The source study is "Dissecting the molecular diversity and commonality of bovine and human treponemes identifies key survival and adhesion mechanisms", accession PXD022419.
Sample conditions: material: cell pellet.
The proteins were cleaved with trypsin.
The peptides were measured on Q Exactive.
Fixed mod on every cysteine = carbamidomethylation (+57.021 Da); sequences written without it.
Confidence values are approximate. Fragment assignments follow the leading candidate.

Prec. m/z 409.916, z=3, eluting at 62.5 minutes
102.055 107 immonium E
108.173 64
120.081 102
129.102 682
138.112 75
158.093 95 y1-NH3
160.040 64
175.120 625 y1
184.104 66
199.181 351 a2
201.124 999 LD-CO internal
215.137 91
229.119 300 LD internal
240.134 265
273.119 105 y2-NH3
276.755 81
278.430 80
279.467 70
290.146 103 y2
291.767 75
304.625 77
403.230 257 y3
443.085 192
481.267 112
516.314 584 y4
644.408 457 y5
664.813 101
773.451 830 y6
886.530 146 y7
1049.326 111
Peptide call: ILDIEKLLDR, 0.98
PTMs: none
Bond coverage: 7 of 9
Residues the ladder does not order: I1-D3